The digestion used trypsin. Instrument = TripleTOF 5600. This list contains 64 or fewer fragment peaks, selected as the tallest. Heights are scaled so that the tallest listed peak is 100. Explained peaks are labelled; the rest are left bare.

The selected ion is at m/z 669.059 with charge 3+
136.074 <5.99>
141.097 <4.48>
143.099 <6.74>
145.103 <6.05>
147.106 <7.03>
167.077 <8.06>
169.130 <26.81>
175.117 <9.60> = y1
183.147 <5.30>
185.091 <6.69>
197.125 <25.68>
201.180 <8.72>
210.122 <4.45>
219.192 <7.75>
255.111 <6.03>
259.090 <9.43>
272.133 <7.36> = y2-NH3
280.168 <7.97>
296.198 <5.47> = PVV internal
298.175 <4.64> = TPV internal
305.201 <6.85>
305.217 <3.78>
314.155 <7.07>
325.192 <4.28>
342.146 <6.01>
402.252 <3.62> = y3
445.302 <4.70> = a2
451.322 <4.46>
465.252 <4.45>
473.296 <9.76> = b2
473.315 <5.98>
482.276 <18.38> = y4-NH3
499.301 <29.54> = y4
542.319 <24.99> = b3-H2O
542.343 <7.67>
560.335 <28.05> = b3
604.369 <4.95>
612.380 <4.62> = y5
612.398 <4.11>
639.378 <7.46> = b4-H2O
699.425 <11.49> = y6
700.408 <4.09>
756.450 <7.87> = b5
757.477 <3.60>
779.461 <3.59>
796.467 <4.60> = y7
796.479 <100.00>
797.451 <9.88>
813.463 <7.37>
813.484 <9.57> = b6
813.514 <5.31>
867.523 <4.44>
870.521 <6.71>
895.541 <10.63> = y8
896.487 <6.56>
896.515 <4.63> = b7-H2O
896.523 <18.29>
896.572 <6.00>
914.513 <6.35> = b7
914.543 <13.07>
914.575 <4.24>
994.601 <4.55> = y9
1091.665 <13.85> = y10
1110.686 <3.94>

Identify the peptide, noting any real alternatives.
[+304.2054]-PASPVGTPVVPSLPLNR
Estimated confidence: 0.99

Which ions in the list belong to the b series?
b2, b3, b5, b6 and b7.

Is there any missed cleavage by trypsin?
None present.